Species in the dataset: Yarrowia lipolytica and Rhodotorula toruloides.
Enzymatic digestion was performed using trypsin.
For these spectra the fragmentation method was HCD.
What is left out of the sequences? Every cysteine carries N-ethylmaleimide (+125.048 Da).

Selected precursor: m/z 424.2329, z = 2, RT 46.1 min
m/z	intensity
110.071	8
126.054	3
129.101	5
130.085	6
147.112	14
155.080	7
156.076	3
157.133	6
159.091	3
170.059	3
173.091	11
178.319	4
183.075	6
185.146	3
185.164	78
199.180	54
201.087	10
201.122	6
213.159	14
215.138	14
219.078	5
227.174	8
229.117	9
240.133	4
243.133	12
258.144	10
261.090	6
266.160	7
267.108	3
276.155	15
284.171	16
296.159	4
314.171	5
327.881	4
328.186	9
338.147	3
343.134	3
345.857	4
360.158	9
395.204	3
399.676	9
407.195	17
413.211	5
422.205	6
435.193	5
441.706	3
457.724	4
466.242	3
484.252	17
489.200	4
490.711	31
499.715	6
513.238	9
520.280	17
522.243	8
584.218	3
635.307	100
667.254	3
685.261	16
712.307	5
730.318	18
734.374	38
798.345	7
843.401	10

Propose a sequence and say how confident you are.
{"LVDLMEK": "confident, 99%"}

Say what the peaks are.
m/z 635.307: y5
m/z 185.164: a2
m/z 734.374: y6
m/z 407.195: y3
m/z 520.280: y4
m/z 276.155: y2
m/z 213.159: b2
m/z 147.112: y1
m/z 258.144: y2-H2O
m/z 229.117: int(DL)
m/z 328.186: b3
m/z 360.158: int(DLM)
m/z 261.090: int(ME)
m/z 130.085: y1-NH3
m/z 201.122: int(DL-CO)
m/z 129.101: y1-H2O
m/z 489.200: int(DLME)

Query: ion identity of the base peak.
m/z 635.307, ion y5, the last 5 residues (DLMEK), charge 1+.

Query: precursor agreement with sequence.
Using the theoretical m/z of 424.2333, one obtains an error of -1.0 ppm.

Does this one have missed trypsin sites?
Count: 0.